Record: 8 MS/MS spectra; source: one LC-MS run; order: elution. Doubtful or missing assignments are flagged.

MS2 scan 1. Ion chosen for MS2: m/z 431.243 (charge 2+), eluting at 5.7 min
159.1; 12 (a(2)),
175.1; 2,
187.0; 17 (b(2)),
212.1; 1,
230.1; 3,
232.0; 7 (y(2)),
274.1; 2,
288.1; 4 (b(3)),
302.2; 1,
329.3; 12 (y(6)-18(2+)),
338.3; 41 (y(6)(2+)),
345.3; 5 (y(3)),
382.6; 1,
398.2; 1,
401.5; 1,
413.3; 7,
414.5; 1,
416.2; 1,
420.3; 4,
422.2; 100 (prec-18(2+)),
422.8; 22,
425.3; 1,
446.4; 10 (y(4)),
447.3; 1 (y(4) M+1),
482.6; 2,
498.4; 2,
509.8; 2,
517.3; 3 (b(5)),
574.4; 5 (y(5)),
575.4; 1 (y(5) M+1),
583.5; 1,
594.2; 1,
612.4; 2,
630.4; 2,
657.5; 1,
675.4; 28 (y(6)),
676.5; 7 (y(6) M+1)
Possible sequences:
* SVTQTIGR | 0.95

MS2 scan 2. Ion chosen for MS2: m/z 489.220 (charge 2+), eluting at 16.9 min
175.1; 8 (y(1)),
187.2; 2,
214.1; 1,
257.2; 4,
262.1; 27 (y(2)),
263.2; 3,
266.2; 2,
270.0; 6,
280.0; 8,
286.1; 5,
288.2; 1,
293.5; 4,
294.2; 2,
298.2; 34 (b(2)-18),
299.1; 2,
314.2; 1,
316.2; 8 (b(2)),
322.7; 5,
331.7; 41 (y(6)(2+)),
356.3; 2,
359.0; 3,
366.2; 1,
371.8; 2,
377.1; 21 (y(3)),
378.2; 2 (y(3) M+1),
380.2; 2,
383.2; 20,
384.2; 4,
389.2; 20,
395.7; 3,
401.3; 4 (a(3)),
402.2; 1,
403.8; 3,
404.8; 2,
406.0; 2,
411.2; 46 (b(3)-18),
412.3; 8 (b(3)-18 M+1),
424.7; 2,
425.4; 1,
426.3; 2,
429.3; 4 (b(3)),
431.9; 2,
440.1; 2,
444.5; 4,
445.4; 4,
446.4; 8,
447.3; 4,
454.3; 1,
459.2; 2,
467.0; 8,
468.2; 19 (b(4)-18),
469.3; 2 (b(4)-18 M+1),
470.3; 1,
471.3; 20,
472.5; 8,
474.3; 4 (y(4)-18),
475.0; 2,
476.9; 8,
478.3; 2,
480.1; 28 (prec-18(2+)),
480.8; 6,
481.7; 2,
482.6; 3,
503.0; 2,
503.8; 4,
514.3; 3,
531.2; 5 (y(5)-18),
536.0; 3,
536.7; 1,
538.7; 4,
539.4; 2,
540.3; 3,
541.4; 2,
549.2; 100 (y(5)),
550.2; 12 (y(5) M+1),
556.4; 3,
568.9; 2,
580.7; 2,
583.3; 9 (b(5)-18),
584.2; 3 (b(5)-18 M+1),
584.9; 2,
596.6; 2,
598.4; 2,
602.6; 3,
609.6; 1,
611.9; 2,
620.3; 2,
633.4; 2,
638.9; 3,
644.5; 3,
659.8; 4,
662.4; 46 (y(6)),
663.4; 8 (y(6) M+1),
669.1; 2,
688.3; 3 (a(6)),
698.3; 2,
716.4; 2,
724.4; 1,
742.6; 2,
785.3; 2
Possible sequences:
* EWLGDDSR | 0.90

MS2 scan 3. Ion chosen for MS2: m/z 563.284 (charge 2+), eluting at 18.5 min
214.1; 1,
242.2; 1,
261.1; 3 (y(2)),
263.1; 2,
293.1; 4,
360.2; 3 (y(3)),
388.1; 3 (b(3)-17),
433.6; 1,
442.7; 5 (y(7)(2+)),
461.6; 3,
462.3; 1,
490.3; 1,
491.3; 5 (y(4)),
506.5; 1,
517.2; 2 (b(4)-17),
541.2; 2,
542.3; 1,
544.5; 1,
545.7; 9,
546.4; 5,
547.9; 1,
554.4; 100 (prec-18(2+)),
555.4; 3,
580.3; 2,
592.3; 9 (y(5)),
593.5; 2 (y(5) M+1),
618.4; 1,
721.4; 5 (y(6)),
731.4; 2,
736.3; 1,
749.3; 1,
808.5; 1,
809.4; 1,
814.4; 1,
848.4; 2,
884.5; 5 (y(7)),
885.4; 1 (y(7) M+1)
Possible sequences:
* QLYETMVNK | 0.99

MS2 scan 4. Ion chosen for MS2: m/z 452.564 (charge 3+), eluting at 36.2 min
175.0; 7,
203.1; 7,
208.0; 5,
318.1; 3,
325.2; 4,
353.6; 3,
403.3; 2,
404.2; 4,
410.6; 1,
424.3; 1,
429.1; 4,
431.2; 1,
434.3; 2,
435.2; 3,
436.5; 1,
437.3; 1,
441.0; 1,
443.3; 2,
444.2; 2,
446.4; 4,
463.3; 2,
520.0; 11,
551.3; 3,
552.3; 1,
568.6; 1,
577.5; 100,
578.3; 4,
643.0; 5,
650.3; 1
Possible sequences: no peptide assigned

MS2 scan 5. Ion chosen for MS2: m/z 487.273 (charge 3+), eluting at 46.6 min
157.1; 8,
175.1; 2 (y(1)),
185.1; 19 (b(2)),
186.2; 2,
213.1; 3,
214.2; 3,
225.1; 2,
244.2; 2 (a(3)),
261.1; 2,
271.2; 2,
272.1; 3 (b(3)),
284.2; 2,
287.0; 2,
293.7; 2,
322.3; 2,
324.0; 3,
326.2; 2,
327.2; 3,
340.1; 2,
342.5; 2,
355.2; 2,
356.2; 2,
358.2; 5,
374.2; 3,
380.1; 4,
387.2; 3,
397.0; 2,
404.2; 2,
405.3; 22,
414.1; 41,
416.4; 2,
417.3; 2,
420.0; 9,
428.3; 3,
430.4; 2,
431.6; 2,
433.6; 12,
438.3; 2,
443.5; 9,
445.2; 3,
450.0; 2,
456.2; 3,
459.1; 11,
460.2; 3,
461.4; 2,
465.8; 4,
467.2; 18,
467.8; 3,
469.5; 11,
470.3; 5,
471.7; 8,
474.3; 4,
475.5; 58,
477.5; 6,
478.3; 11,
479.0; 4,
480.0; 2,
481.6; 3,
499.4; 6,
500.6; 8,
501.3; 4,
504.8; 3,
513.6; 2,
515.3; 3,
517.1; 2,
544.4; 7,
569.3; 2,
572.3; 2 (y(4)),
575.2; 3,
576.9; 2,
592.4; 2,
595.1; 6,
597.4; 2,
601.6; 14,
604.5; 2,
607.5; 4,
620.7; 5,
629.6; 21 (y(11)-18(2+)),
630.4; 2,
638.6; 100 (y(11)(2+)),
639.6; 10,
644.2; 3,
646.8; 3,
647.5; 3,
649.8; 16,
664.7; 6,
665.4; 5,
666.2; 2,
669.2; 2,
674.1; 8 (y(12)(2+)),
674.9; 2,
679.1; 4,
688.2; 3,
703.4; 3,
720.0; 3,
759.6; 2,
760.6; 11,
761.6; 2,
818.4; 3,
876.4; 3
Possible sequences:
* LASTSPFALHIFR | 0.90

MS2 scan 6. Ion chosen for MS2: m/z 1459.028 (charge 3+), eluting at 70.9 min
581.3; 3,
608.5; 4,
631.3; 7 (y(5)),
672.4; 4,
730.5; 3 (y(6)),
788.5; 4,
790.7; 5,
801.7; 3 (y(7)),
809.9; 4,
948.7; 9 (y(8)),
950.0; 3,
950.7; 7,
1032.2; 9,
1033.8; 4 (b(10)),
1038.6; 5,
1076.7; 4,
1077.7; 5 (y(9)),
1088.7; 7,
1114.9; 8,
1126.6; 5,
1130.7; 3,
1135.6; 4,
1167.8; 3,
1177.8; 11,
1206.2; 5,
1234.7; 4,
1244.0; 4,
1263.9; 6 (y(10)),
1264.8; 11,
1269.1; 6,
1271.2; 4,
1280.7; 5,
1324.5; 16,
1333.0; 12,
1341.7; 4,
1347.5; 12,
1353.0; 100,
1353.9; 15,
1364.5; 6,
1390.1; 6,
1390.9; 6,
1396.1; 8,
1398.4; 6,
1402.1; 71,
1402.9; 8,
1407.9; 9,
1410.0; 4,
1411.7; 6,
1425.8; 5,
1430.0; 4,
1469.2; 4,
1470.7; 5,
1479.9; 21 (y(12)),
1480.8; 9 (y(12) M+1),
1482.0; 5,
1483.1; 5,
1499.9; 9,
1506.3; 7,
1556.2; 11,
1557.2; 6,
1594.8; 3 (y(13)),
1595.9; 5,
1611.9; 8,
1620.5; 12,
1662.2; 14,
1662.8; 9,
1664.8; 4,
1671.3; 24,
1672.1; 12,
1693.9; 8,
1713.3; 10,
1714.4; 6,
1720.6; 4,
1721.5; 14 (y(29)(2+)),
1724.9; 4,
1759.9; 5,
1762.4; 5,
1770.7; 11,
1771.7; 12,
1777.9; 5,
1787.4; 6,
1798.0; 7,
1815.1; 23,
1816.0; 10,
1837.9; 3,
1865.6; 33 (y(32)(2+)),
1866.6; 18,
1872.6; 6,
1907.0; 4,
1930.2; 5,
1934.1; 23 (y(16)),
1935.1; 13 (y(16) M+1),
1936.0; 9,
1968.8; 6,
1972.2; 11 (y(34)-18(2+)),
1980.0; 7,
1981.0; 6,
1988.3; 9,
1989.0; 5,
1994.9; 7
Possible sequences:
* VAFPTETSTVTDTTNM(ox)KEETNKPLEDSEWEFAVLLDDR | 0.90

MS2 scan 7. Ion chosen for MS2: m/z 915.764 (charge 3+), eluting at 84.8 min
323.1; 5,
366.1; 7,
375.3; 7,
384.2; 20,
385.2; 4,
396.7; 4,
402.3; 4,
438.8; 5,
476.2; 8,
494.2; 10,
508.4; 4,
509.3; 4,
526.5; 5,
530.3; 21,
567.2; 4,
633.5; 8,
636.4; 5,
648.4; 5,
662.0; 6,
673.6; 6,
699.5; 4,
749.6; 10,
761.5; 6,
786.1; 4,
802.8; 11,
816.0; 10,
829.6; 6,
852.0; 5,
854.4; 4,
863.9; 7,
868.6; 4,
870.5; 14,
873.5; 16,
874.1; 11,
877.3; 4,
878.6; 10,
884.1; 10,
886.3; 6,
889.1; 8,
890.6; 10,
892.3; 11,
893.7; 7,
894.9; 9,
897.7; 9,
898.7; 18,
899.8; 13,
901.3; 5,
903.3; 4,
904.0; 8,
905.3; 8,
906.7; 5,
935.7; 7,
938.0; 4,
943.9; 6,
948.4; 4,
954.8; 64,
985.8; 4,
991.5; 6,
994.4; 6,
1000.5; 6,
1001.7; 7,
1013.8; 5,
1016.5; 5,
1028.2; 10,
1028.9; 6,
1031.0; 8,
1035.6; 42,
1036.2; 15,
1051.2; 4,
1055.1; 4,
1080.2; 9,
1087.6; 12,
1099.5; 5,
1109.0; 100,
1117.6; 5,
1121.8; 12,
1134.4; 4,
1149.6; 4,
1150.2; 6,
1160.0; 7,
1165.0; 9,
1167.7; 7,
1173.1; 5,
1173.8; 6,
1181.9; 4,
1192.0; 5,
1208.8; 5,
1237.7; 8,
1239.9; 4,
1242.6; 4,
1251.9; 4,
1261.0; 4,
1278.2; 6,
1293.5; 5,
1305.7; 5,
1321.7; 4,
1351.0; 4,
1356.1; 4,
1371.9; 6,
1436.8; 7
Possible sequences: none found

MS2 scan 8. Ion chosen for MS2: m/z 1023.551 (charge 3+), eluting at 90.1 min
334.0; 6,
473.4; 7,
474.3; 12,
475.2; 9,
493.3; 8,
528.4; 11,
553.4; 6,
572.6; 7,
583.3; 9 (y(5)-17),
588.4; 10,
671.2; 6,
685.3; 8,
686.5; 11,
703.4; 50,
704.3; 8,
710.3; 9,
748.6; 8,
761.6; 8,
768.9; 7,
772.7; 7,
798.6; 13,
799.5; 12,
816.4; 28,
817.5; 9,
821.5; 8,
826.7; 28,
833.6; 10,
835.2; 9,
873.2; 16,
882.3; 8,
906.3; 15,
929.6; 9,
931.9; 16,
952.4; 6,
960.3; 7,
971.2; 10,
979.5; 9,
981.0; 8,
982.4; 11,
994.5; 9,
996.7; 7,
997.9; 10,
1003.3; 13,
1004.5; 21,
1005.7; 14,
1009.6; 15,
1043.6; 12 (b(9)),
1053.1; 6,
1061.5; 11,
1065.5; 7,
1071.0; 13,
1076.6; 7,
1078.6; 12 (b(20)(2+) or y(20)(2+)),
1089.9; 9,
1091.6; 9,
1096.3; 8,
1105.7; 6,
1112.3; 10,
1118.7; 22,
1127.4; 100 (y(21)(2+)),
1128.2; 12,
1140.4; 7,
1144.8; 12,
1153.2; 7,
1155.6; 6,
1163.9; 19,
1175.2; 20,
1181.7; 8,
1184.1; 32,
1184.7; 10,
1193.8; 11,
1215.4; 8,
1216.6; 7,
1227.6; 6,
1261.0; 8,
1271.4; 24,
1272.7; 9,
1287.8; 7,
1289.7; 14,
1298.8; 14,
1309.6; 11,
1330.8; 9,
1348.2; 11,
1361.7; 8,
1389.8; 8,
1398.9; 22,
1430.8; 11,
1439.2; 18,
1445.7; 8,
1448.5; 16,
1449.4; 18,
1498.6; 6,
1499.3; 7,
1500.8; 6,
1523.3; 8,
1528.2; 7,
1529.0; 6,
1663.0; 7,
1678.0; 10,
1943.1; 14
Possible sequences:
* ERVEEGDVEHSTIVGPVKGHVDVNLILK | 0.40
* AAWGMHDLIYLPTITVAASQILNNSLVR picked at isotope +1 | 0.10

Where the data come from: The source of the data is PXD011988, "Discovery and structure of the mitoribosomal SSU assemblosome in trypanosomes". Species: Trypanosoma brucei brucei TREU927. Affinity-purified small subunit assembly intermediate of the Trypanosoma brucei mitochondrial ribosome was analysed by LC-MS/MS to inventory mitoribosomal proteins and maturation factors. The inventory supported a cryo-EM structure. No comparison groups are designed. Experimental condition: strain: TREU927; material: affinity-purified mitoribosomal small subunit assembly intermediate. The sample was digested using trypsin. The instrument was LTQ Orbitrap Elite. Low-resolution MS/MS; allow 0.5 m/z on fragment masses.